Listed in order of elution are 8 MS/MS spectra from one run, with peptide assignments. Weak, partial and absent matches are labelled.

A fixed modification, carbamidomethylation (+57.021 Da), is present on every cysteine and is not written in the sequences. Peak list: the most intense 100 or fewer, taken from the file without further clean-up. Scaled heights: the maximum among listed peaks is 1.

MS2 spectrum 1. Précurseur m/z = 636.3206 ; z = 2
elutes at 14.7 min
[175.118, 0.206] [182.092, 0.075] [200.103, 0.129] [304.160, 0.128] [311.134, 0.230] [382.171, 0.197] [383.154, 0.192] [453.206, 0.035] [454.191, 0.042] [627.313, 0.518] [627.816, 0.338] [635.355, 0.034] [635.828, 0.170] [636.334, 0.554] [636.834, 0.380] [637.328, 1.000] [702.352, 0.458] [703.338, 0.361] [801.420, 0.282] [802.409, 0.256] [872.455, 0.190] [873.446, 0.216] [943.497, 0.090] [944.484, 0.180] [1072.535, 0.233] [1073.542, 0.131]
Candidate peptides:
1. QAQ[Deamidated]AAVAEQAQR (95%)
Mass error: +0.1 ppm
Matched intensity: 51%
Backbone bonds with an ion: 6 of 11
Interpreted peaks: 175.118 = y(1), 702.352 = y(6), 801.420 = y(7), 872.455 = y(8), 943.497 = y(9), 1072.535 = y(10), 200.103 = b(2), 182.092 = b(2)-H2O, 311.134 = b(3)-H2O, 382.171 = b(4)-H2O, 383.154 = b(4)-NH3, 453.206 = b(5)-H2O, 454.191 = b(5)-NH3, 627.313 = prec-H2O^2, 627.816 = prec-H2O^2 isotope, 1073.542 = y(10) isotope

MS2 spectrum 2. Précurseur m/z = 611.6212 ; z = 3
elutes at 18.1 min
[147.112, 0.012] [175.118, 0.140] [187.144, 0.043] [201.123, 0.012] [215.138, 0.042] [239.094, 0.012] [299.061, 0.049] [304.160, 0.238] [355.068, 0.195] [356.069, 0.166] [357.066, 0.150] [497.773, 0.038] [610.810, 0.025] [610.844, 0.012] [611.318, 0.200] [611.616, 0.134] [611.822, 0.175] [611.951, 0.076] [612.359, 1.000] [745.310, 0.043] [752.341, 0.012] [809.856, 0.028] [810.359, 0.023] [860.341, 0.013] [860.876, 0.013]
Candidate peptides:
1. LTDKSYKHN[Deamidated]YYDER (90%)
Mass error: +2.2 ppm
Matched intensity: 28%
Backbone bonds with an ion: 6 of 13
Interpreted peaks: 175.118 = y(1), 304.160 = y(2), 745.310 = y(5), 860.341 = y(6), 752.341 = y(11)^2, 809.856 = y(12)^2, 215.138 = b(2), 187.144 = a(2), 611.616 = prec^3, 611.951 = prec^3 isotope, 810.359 = y(12)^2 isotope

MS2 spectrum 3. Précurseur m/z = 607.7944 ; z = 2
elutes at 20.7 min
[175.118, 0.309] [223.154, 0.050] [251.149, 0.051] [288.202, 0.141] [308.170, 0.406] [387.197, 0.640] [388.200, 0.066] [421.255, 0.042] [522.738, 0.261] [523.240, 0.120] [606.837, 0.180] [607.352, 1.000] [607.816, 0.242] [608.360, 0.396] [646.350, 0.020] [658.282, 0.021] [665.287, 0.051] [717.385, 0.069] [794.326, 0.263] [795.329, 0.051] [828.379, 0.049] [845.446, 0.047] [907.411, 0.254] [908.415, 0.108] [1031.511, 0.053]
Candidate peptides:
1. VAHIEYDPN[Deamidated]R (99%)
Mass error: +1.2 ppm
Matched intensity: 56%
Backbone bonds with an ion: 6 of 9
Interpreted peaks: 175.118 = y(1), 387.197 = y(3), 665.287 = y(5), 794.326 = y(6), 907.411 = y(7), 522.738 = y(8)^2, 308.170 = b(3), 421.255 = b(4), 828.379 = b(7), 223.154 = HI-CO internal, 251.149 = HI internal, 388.200 = y(3) isotope, 523.240 = y(8)^2 isotope, 795.329 = y(6) isotope, 908.415 = y(7) isotope

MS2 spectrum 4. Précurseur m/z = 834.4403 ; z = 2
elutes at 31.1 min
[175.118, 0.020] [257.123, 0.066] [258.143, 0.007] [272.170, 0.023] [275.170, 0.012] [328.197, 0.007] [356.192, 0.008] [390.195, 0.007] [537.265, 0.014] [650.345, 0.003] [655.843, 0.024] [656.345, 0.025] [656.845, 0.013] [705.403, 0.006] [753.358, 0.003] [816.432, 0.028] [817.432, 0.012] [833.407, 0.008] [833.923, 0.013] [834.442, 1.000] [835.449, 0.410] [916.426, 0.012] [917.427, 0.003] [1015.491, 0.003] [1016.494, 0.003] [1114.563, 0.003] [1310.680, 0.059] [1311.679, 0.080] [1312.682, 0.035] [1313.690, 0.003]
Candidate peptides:
1. AGQVPVVVYGHGTEPR via the M+2 peak (99%)
Matched intensity: 20%
Backbone bonds with an ion: 8 of 15
Interpreted peaks: 175.118 = y(1), 272.170 = y(2), 753.358 = y(7), 916.426 = y(8), 1015.491 = y(9), 1114.563 = y(10), 1310.680 = y(12), 655.843 = y(12)^2, 257.123 = b(3), 356.192 = b(4), 328.197 = a(4), 656.345 = y(12)^2 isotope, 656.845 = y(12)^2 2nd isotope, 917.427 = y(8) isotope, 1016.494 = y(9) isotope, 1311.679 = y(12) isotope, 1312.682 = y(12) 2nd isotope, 1313.690 = y(12) 3rd isotope

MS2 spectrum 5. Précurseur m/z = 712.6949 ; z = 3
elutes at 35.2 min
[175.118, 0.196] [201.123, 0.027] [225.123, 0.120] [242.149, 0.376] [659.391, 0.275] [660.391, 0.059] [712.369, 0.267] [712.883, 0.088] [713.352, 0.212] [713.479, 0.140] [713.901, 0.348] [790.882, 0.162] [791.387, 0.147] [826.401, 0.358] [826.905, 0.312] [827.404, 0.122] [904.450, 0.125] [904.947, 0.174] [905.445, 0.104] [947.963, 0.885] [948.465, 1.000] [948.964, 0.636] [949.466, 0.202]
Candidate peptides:
1. LQSGVASGEYAEGLN[Deamidated]SQIRR (75%)
2. LQSGVASGEYAEGLNSQ[Deamidated]IRR (10%)
Interpreted peaks, taking the likeliest candidate: 175.118 = y(1), 659.391 = y(5), 790.882 = y(14)^2, 826.401 = y(15)^2, 904.450 = y(17)^2, 947.963 = y(18)^2, 242.149 = b(2), 225.123 = b(2)-NH3, 660.391 = y(5) isotope, 791.387 = y(14)^2 isotope, 826.905 = y(15)^2 isotope, 827.404 = y(15)^2 2nd isotope, 904.947 = y(17)^2 isotope, 905.445 = y(17)^2 2nd isotope, 948.465 = y(18)^2 isotope, 948.964 = y(18)^2 2nd isotope, 949.466 = y(18)^2 3rd isotope

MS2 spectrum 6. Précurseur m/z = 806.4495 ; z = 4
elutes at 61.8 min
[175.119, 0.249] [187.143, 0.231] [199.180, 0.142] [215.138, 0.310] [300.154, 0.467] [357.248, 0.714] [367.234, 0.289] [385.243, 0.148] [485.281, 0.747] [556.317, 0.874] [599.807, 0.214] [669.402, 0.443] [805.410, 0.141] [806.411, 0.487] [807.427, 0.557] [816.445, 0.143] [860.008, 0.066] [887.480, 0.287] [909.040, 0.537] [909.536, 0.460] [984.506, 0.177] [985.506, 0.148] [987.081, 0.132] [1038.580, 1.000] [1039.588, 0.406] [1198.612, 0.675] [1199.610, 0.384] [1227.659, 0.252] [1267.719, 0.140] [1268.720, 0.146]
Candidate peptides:
1. TIPHLVQGEDSAGVVLLRPASPGTGVIAGGPVR via the M+2 peak (45%)
2. TIPHLVQ[Deamidated]GEDSAGVVLLRPASPGTGVIAGGPVR via the M+1 peak (15%)
Interpreted peaks, taking the likeliest candidate: 175.119 = y(1), 485.281 = y(5), 556.317 = y(6), 669.402 = y(7), 909.040 = y(19)^2, 987.081 = y(21)^2, 215.138 = b(2), 187.143 = a(2), 909.536 = y(19)^2 isotope

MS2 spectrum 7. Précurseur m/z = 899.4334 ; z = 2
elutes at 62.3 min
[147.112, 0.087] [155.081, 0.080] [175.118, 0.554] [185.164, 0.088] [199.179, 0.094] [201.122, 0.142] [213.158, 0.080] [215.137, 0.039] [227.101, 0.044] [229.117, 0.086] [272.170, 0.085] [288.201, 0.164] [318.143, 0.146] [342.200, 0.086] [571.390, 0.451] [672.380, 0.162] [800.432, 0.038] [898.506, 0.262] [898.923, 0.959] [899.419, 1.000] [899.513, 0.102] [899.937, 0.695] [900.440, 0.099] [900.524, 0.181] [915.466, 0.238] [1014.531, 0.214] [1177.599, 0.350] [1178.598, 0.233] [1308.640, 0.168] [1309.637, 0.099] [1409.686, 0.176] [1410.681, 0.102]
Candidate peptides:
1. GPYATMYVN[Deamidated]QPWTIR (95%)
Mass error: -1.9 ppm
Matched intensity: 38%
Backbone bonds with an ion: 11 of 14
Interpreted peaks: 175.118 = y(1), 288.201 = y(2), 672.380 = y(5), 800.432 = y(6), 915.466 = y(7), 1014.531 = y(8), 1177.599 = y(9), 1308.640 = y(10), 1409.686 = y(11), 155.081 = b(2), 318.143 = b(3), 215.137 = TI internal, 1178.598 = y(9) isotope, 1309.637 = y(10) isotope, 1410.681 = y(11) isotope

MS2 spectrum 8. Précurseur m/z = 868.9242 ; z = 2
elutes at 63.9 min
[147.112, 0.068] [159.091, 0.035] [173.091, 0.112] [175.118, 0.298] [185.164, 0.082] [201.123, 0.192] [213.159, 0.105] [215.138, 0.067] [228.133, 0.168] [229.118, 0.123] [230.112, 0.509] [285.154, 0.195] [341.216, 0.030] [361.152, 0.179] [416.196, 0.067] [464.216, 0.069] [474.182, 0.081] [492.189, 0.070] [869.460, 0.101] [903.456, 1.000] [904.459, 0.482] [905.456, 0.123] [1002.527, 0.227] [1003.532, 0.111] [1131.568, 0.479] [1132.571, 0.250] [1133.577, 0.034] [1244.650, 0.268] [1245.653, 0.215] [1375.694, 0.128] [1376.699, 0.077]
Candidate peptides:
1. TAGMMIEVPSAALMADK via the M+1 peak (99%)
Matched intensity: 81%
Backbone bonds with an ion: 9 of 16
Interpreted peaks: 147.112 = y(1), 464.216 = y(4), 903.456 = y(9), 1002.527 = y(10), 1131.568 = y(11), 1244.650 = y(12), 1375.694 = y(13), 173.091 = b(2), 230.112 = b(3), 361.152 = b(4), 492.189 = b(5), 474.182 = b(5)-H2O, 201.123 = EV-CO internal, 229.118 = EV internal, 904.459 = y(9) isotope, 905.456 = y(9) 2nd isotope, 1003.532 = y(10) isotope, 1132.571 = y(11) isotope, 1133.577 = y(11) 2nd isotope, 1245.653 = y(12) isotope, 1376.699 = y(13) isotope

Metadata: Ancient dental calculus from individuals of the western Eurasian steppe, from the Eneolithic to the Late Bronze Age, was analysed by shotgun palaeoproteomics. The aim was to detect dietary milk proteins and their animal source, and to test whether dairying began at the start of the Early Bronze Age. Each run is one individual's calculus extract. Proteolysis: trypsin. The instrument in this experiment was Q Exactive HF.